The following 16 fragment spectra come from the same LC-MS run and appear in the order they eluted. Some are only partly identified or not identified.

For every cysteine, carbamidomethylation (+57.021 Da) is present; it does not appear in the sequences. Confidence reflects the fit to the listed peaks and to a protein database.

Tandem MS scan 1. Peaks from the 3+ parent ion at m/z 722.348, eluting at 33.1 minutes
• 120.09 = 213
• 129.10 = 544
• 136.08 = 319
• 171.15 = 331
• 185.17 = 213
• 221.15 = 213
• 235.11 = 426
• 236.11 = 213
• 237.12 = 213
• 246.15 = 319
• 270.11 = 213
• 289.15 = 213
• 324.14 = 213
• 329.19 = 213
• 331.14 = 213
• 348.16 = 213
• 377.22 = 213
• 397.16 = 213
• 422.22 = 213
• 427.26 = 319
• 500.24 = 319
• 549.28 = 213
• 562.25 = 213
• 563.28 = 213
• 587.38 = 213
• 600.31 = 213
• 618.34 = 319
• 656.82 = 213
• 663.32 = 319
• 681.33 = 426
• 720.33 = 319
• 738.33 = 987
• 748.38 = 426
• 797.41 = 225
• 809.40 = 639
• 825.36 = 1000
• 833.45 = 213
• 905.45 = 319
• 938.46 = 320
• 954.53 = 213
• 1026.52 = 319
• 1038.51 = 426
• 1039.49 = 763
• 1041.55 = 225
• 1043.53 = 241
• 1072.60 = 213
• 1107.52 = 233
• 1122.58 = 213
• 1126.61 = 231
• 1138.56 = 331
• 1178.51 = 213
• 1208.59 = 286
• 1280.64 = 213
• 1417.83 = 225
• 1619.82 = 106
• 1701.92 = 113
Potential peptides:
  SVKTTTYSTGGGSLSGGFGGGMR, 90%
Monoisotopic mass: 2164.0219 Da
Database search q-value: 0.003
Annotation:
b6+: 618.34
y8+: 738.33
y9+: 825.36
y10+: 938.46
b10+: 1026.52
y22++: 1039.49
y14-H2O+: 1178.51

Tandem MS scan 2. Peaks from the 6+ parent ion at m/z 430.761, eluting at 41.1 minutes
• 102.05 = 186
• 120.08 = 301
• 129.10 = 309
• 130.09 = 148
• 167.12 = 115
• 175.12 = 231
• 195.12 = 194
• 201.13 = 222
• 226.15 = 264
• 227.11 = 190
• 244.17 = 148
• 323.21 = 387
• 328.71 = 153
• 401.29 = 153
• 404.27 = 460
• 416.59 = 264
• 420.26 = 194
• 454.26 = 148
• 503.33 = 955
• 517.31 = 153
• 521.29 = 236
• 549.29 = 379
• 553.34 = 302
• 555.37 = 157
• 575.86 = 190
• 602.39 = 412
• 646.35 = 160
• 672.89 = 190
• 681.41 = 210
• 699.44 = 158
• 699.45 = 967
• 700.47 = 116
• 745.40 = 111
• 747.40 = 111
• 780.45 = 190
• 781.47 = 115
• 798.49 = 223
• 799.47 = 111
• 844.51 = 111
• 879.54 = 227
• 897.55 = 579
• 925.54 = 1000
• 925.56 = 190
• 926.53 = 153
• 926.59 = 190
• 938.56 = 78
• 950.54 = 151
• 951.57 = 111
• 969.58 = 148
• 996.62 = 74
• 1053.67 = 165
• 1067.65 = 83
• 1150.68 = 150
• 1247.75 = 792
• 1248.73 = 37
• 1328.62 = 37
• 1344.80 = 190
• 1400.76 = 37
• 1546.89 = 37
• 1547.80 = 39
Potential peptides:
  QTIKVVEVVAAPPPPKPEPVVTKR, 90%
Monoisotopic mass: 2578.5210 Da
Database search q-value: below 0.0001
Source protein: IF rod domain-containing protein (LOC109047310, A0A8C2BDE3)
Location: 392-415
Protein's organism: Cyprinus carpio
Annotation:
imm. E: 102.05
PP internal: 195.12
VT internal: 201.13
PK internal: 226.15
PE internal: 227.11
y3+: 404.27
y11+++: 416.59
PPPK internal: 420.26
y4+: 503.33
b5-NH3+: 553.34
y10++: 575.86
y5+: 602.39
y12++: 672.89
y6+: 699.45
b7-H2O+: 780.45
b8-H2O+: 879.54
b8+: 897.55
y8+: 925.54
b9+: 996.62
b10+: 1067.65
y10+: 1150.68
y11+: 1247.75
y12+: 1344.80

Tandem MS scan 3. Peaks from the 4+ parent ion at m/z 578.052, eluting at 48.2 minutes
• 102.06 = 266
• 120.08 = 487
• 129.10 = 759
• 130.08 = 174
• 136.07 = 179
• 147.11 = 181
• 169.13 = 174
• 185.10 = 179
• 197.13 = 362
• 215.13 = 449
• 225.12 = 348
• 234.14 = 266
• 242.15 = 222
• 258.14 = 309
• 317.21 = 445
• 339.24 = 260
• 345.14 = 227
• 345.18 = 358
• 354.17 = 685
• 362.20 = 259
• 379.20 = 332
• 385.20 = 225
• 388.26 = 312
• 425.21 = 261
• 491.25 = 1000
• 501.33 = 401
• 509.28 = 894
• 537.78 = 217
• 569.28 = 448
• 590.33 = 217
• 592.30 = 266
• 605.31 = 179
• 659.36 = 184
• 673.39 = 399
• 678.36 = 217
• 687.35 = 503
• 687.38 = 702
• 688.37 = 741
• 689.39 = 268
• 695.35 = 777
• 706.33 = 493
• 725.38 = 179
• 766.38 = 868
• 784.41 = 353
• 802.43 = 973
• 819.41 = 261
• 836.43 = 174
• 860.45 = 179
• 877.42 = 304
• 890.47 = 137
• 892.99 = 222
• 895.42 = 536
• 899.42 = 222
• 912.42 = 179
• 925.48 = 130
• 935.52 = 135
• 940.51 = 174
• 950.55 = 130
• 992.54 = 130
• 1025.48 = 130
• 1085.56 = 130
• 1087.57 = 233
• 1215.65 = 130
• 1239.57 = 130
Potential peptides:
  TKFEAELAM[Oxidation]RQSVEGDIAGLK, 99%
Monoisotopic mass: 2308.1733 Da
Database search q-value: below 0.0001
Annotation:
imm. E: 102.06
imm. F: 120.08
y1-H2O+: 129.10
y1-NH3+: 130.08
y1+: 147.11
IAG internal: 242.15
y3+: 317.21
AELA internal: 385.20
y4+: 388.26
y5+: 501.33
y7+: 673.39
b6+: 706.33
y8-H2O+: 784.41
y8+: 802.43
b7+: 819.41
b8+: 890.47
b19++: 1025.48

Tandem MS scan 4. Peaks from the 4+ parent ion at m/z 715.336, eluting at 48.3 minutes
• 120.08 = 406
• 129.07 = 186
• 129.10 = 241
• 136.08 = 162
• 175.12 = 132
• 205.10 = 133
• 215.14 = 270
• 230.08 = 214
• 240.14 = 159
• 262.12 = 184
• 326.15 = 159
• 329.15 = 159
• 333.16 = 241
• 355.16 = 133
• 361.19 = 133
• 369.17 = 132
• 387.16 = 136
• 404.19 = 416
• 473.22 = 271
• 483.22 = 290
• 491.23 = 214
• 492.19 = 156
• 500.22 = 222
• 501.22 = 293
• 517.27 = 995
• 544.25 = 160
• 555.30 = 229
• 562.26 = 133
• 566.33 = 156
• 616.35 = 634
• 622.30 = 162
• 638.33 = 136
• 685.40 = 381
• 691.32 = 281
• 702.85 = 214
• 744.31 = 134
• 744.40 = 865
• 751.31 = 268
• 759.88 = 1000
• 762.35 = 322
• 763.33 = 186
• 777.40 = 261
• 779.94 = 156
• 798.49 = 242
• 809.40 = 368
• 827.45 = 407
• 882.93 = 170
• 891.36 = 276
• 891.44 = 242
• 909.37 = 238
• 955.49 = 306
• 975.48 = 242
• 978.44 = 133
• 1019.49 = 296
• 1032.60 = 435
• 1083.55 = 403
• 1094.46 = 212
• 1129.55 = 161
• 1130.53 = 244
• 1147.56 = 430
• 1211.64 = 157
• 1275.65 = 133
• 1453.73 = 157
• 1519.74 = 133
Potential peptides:
  AGAGSFAEAM[Oxidation]ANFVNEKQQM[Oxidation]QVLNDR, 99%
Monoisotopic mass: 2857.3123 Da
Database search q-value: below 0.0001
Annotation:
imm. F: 120.08
b2+: 129.07
y1+: 175.12
ND internal: 230.08
NF internal: 262.12
b5-H2O+: 326.15
NFV internal: 361.19
y3-NH3+: 387.16
y3+: 404.19
b6-H2O+: 473.22
b6+: 491.23
y4+: 517.27
b7-H2O+: 544.25
b7+: 562.26
y5+: 616.35
y10++: 638.33
b8+: 691.32
y11++: 702.85
y6+: 744.40
y12++: 759.88
b9+: 762.35
y13-CH4SO++: 777.40
y13++: 809.40
y14++: 882.93
b10-H2O+: 891.36
y7+: 891.44
b10+: 909.37
y16++: 975.48
y8+: 1019.49
y9-CH4SO+: 1083.55
b12+: 1094.46
y9-H2O+: 1129.55
y9-NH3+: 1130.53
y9+: 1147.56
y10+: 1275.65

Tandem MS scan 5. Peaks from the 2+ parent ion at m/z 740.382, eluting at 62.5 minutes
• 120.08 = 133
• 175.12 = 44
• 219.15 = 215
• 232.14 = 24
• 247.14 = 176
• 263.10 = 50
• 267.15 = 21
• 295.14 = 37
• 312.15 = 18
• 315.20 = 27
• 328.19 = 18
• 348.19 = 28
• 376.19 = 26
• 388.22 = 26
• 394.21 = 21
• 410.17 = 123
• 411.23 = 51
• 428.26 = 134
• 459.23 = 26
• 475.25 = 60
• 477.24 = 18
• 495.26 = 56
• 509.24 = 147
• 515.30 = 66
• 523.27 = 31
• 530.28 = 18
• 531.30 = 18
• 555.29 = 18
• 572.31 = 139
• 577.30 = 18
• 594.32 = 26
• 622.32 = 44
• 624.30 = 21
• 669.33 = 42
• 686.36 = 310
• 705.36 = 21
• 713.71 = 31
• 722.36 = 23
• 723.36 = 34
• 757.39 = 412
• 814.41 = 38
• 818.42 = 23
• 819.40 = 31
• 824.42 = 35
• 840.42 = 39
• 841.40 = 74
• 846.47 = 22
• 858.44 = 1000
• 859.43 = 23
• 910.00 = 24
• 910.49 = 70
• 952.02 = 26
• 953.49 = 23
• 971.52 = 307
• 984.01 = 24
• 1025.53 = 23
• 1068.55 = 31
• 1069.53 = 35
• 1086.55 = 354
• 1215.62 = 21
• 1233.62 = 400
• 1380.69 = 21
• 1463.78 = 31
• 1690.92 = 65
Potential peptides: unidentified

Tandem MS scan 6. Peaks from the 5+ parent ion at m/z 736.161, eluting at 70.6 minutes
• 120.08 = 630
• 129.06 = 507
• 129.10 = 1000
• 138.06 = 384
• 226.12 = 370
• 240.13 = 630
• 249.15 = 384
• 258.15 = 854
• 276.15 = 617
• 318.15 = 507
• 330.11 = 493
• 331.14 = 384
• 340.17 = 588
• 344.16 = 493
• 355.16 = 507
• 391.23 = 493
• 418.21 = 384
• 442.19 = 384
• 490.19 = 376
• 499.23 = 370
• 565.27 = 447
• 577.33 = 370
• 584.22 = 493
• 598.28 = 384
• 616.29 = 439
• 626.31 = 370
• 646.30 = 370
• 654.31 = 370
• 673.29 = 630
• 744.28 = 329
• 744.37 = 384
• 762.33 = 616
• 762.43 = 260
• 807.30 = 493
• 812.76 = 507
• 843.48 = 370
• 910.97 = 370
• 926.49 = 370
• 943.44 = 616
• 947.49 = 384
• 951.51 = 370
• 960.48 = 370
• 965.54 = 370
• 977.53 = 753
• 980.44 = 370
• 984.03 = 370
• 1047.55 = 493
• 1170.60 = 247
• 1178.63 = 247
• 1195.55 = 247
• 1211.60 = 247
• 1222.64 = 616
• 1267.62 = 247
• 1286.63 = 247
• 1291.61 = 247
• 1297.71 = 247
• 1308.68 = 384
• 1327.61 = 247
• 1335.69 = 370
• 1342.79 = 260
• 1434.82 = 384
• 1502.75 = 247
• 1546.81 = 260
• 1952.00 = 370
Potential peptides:
  AGAGSFAEAM[Oxidation]ANFVNEKQQM[Oxidation]QVLNDRLATYLEK, 60%
Annotation:
imm. F: 120.08
y1-H2O+: 129.10
y2-H2O+: 258.15
y2+: 276.15
b5+: 344.16
b8-H2O+: 673.29
b9+: 762.33
y20+++: 812.76
y15-NH3++: 910.97
y17++: 1047.55
y10+: 1222.64
y12+: 1434.82

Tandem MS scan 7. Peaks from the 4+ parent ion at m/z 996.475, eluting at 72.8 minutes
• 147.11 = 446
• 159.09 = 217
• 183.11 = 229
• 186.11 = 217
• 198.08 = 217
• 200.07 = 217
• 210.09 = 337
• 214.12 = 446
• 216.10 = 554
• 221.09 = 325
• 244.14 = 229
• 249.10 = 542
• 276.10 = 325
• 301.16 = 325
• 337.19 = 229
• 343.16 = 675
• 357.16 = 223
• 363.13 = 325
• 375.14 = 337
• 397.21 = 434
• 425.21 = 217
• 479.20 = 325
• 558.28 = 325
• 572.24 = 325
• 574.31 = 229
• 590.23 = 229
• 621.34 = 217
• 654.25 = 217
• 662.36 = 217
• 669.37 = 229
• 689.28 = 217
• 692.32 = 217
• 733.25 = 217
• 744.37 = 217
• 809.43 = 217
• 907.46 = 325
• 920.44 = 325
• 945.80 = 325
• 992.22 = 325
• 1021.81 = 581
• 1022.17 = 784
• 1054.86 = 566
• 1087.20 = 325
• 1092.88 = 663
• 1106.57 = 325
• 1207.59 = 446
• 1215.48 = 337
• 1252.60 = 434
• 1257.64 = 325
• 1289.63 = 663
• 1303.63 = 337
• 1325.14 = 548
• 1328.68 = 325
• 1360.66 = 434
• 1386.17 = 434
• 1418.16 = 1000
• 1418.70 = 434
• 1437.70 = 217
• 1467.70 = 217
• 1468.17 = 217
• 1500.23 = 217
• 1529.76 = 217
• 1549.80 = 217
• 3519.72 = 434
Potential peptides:
  SQM[Oxidation]TGSVNVEVDAAPQEDLNRVM[Oxidation]SEIREQYEGVAAK, 90%
Monoisotopic mass: 3981.8684 Da
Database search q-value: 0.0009
Annotation:
y1+: 147.11
y4-NH3++: 186.11
b2-H2O+: 198.08
b2+: 216.10
NVE internal: 343.16
b3+: 363.13
b6-H2O+: 590.23
b7-H2O+: 689.28
y24+++: 907.46
y25+++: 945.80
prec-NH3++++: 992.22
y27+++: 1021.81
y28+++: 1054.86
y29+++: 1092.88
y33+++: 1207.59
y22++: 1289.63
y23++: 1325.14
y24++: 1360.66
y25-CH4SO++: 1386.17
y25++: 1418.16
y26++: 1467.70
y32+: 3519.72

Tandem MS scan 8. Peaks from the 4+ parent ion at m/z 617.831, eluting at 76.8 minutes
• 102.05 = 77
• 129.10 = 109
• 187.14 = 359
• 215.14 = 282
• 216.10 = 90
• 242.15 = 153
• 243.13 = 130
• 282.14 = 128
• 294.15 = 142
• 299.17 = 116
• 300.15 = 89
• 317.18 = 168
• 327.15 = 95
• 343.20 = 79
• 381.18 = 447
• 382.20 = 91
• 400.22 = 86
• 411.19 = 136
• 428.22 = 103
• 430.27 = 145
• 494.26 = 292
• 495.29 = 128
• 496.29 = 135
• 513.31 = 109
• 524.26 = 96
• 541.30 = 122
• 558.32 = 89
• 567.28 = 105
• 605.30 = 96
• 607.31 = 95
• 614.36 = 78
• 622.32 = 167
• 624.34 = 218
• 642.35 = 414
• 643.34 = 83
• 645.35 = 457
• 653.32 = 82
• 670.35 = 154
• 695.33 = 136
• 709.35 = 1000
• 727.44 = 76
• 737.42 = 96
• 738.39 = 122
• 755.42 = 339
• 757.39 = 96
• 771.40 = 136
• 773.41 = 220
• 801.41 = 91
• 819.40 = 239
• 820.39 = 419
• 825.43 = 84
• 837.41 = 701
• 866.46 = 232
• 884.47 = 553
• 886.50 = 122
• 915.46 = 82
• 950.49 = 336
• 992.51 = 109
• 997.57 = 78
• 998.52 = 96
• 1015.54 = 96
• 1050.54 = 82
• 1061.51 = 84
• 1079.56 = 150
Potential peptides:
  VQLEREISTYKALLEGAGEFSK, 60%
Annotation:
imm. E: 102.05
y1-H2O+: 129.10
y5+: 567.28
y7+: 695.33
b6-NH3+: 738.39
y14++: 757.39
y10+: 1050.54

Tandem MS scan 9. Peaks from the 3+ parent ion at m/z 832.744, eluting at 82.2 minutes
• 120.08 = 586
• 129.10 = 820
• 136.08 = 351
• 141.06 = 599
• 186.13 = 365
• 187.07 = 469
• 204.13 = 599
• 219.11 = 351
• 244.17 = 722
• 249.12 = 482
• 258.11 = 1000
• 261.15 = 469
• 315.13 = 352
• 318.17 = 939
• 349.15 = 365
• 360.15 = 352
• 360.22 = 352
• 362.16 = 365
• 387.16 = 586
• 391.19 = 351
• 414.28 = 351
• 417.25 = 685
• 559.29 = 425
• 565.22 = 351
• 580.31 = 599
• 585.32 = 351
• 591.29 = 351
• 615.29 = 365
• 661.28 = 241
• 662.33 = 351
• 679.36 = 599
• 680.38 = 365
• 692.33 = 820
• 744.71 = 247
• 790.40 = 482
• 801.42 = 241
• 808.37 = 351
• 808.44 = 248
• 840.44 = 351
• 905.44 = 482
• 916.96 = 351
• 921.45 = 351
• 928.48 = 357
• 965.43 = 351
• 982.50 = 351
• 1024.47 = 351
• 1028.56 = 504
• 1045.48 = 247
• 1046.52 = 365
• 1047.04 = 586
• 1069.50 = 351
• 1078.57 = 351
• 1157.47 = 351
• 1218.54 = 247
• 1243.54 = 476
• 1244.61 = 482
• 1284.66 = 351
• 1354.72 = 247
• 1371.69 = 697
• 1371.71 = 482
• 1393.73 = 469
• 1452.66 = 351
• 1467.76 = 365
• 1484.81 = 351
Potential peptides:
  GEAFEMFTVIKSEGYQVYVNGK, 90%
Monoisotopic mass: 2495.2043 Da
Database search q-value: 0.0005
Source protein: Uncharacterized protein lgals4 isoform X3 (lgals4, A0A9R0BDJ3)
Protein's organism: Cyprinus carpio
Annotation:
imm. F: 120.08
imm. Y: 136.08
b2+: 187.07
y2+: 204.13
b3+: 258.11
y3+: 318.17
b4-H2O+: 387.16
YQV internal: 391.19
y4+: 417.25
y5+: 580.31
y7-NH3+: 790.40
y18++: 1046.52
y12+: 1371.69
b13-NH3+: 1452.66

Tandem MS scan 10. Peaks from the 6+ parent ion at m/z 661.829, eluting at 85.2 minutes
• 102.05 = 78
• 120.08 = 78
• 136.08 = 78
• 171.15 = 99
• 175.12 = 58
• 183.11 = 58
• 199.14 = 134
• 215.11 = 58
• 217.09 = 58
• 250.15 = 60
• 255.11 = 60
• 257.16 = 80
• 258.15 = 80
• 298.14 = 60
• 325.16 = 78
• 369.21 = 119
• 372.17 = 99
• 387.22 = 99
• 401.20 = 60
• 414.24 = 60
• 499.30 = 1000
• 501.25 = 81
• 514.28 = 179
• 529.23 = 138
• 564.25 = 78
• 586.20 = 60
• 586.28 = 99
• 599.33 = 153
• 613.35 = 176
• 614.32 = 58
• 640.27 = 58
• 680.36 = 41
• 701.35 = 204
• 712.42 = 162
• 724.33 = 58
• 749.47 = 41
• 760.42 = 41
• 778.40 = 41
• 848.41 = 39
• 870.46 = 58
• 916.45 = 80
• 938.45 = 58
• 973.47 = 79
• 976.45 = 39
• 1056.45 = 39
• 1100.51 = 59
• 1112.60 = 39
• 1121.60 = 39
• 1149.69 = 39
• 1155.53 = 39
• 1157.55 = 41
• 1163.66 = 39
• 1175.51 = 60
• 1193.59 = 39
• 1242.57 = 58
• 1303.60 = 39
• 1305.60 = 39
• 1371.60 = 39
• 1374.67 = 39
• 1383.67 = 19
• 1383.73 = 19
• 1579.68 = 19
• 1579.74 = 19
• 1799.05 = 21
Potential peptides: not identified

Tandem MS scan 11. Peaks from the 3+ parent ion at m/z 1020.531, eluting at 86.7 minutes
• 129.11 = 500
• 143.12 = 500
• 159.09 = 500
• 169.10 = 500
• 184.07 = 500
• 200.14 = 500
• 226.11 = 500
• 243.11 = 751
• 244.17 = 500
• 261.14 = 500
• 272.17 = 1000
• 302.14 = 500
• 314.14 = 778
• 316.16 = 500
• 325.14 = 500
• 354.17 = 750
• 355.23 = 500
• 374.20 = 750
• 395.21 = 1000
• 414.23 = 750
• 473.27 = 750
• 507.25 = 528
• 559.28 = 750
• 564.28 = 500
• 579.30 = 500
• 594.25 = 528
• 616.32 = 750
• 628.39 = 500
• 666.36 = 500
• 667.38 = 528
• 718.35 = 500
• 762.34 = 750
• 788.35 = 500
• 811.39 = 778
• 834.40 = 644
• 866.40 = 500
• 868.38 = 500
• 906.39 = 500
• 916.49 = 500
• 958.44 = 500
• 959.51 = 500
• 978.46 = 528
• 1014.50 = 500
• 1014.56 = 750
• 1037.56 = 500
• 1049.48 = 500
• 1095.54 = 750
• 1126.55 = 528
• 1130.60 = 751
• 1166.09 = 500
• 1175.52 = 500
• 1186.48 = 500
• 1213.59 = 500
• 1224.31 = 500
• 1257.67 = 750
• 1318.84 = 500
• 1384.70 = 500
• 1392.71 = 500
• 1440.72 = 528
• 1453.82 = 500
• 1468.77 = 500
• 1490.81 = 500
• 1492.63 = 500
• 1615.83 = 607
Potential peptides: unidentified

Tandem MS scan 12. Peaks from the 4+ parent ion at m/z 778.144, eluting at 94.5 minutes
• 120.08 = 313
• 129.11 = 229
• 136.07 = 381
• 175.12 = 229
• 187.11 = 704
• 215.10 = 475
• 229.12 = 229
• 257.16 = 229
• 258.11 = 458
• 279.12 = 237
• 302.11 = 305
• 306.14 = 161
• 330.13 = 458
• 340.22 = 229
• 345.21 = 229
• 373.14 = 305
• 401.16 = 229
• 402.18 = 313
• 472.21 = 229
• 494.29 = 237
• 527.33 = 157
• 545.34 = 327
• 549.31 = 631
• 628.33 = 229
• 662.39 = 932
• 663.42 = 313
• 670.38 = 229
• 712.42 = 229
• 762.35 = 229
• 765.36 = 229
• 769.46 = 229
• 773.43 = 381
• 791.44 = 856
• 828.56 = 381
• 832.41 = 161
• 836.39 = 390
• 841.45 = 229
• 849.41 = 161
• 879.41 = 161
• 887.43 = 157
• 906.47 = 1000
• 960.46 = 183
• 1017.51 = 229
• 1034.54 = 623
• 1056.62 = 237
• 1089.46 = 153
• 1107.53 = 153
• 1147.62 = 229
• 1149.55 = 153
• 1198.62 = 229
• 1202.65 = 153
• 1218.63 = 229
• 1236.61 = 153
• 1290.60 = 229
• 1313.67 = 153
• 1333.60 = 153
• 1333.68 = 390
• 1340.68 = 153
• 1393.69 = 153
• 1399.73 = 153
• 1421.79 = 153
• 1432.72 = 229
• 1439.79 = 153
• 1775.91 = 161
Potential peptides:
  DVDAAYMNKVELEAKVDALQDEINFLR, 99%
Monoisotopic mass: 3108.5438 Da
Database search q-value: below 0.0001
Annotation:
imm. F: 120.08
imm. Y: 136.07
y1+: 175.12
a2+: 187.11
b2+: 215.10
DAA internal: 258.11
AAY internal: 306.14
b3+: 330.13
b4+: 401.16
y4+: 549.31
y5+: 662.39
y6-H2O+: 773.43
y6+: 791.44
y7+: 906.47
y8-NH3+: 1017.51
y8+: 1034.54
b10+: 1107.53
y9+: 1147.62
y10+: 1218.63
y11+: 1333.68
y12+: 1432.72

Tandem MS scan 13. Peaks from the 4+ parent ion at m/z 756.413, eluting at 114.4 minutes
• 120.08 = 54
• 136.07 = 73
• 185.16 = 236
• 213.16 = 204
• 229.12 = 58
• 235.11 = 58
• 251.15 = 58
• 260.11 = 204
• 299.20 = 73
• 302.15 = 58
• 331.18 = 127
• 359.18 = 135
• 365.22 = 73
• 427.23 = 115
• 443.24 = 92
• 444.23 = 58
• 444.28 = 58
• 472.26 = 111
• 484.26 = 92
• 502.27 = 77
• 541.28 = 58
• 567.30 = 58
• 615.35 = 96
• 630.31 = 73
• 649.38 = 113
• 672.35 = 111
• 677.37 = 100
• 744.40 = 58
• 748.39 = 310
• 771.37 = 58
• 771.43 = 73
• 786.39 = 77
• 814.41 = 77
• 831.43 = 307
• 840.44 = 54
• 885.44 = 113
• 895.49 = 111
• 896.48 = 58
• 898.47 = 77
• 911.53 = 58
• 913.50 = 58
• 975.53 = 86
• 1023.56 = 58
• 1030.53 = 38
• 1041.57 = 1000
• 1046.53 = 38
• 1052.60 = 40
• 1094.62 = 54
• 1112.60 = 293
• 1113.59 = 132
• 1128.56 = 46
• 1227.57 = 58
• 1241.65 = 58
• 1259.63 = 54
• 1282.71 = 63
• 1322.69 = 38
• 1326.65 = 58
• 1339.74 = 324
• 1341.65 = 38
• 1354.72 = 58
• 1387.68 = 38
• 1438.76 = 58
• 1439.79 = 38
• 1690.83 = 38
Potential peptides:
  VIMGAVGDAVSKIDDLVGGLAPLSELHAFK, 90%
Monoisotopic mass: 3021.6209 Da
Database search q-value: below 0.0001
Annotation:
a2+: 185.16
b2+: 213.16
IMG internal: 302.15
y3+: 365.22
b5+: 472.26
y4-H2O+: 484.26
y4+: 502.27
y5+: 615.35
y6+: 744.40
b9+: 814.41
y7+: 831.43
y9-H2O+: 1023.56
y9+: 1041.57
y10+: 1112.60
y12+: 1282.71
y13-NH3+: 1322.69
y13+: 1339.74
b29++: 1438.76

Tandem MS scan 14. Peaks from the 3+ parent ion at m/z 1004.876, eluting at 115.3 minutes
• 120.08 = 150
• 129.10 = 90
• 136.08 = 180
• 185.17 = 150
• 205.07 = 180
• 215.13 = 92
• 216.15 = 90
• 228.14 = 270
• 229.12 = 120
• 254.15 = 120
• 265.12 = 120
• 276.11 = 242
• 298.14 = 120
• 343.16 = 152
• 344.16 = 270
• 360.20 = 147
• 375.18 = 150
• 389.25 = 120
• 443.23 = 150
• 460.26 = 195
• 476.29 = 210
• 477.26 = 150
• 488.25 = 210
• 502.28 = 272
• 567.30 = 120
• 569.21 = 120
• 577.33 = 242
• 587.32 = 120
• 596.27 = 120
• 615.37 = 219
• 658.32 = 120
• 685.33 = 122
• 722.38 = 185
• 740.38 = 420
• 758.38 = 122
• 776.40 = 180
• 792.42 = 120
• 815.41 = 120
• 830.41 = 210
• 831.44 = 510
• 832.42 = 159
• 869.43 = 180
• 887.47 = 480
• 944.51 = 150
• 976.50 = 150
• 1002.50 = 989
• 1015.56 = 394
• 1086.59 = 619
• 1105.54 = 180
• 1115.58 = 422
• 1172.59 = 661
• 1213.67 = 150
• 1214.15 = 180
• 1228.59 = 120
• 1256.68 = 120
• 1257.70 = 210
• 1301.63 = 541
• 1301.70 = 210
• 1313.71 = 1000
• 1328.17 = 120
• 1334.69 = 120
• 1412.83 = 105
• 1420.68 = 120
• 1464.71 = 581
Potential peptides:
  VIM[Oxidation]GAVGDAVSKIDDLVGGLAALSELHAFK, 90%
Monoisotopic mass: 3011.6002 Da
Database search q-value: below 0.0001
Annotation:
imm. F: 120.08
y1-H2O+: 129.10
a2+: 185.17
AVGD internal: 343.16
b3+: 360.20
b5+: 488.25
y4+: 502.28
b6+: 587.32
y5+: 615.37
b9+: 830.41
y7+: 831.44
y8+: 944.51
y9+: 1015.56
y10+: 1086.59
y24++: 1213.67
y12+: 1256.68
b13+: 1257.70
y13+: 1313.71

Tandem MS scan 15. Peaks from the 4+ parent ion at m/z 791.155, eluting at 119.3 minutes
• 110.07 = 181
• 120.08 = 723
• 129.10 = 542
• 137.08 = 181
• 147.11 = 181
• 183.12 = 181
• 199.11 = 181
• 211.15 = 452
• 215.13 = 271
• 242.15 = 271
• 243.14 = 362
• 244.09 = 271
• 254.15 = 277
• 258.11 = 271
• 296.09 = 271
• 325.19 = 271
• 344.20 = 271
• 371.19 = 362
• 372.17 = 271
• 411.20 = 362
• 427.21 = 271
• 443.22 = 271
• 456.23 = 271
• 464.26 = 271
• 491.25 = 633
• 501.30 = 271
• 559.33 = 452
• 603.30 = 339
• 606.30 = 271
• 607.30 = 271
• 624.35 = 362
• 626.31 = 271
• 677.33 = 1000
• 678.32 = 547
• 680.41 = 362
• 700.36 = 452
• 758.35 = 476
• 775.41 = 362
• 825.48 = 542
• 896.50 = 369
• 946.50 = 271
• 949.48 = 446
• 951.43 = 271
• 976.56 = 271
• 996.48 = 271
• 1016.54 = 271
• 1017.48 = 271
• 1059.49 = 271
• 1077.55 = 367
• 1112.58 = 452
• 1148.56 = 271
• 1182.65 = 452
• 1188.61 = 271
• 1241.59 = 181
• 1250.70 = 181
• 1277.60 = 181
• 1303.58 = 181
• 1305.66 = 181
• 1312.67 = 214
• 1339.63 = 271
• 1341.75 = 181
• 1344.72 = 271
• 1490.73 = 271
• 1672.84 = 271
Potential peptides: none found

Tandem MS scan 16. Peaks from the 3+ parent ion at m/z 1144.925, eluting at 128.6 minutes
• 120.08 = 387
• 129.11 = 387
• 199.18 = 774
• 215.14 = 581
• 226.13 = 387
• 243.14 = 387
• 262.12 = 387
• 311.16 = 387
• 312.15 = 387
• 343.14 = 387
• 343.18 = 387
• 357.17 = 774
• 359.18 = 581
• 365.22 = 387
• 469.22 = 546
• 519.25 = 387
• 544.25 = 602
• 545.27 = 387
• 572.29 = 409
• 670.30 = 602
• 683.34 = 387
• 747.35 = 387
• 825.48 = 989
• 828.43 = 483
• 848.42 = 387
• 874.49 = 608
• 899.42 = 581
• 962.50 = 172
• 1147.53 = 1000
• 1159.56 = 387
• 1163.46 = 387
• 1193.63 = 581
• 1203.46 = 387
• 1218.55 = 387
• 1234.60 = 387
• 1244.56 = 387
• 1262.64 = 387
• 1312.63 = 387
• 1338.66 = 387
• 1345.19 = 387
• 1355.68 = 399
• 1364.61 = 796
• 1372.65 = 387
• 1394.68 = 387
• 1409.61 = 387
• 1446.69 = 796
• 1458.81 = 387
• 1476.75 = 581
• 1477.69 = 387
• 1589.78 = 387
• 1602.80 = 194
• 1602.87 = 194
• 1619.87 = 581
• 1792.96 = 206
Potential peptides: no reliable match

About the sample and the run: Sample: Cyprinus carpio. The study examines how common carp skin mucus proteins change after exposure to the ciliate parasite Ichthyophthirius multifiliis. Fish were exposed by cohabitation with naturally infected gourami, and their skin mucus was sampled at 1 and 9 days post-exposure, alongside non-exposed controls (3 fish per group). The sample: material: skin mucus; treatment: Ichthyophthirius multifiliis exposure by cohabitation; time: 1 day post-exposure; group: exposed 1 day. Digestion: trypsin. Acquisition was done on TripleTOF 5600.